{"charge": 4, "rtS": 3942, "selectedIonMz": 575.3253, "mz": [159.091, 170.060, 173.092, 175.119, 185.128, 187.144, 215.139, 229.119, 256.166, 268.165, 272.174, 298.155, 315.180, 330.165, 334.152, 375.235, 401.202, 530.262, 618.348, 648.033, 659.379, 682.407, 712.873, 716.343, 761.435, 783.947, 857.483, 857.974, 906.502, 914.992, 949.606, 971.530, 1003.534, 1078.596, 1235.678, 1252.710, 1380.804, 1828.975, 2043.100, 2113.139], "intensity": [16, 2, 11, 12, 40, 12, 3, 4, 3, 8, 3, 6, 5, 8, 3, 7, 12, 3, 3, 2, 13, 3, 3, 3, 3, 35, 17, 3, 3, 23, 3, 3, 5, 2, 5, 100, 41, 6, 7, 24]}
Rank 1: ALATIDFWKPVSNIRSPINR - probable, 90%
Molecular formula: C105H168N30O28 | Explained intensity: 80% | Backbone bonds with an ion: 9 of 19 | Taxon: Sordaria macrospora | Precursor neutral mass: 2297.272 Da | Stretches of unproven order: A1-L2, P10-N19
Labelled peaks: y11 at 1252.71; y12 at 1380.80; b2 at 185.13; y13²⁺ at 783.95; y15²⁺ at 914.99; y14²⁺ at 857.48; imm(W) at 159.09; y1 at 175.12; TI-CO internal at 187.14; ATID internal at 401.20; AT internal at 173.09; TID internal at 330.17; y17 at 2043.10; y15 at 1828.98; y11-NH3 at 1235.68; WK internal at 315.18; ID internal at 229.12; y11-NH3²⁺ at 618.35; y16²⁺ at 971.53; b3 at 256.17; FW internal at 334.15; TI internal at 215.14; y16³⁺ at 648.03

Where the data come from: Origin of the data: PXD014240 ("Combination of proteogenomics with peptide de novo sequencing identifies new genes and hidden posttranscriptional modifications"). Sample organism: Sordaria macrospora. Experimental condition: strain: R19027 (wild type); genotype: wild type; genome: PRJNA391581; material: mycelium; time: 7 days; medium: BMM liquid medium; method: trypsin digestion, pH 8. Proteolysis was carried out with trypsin.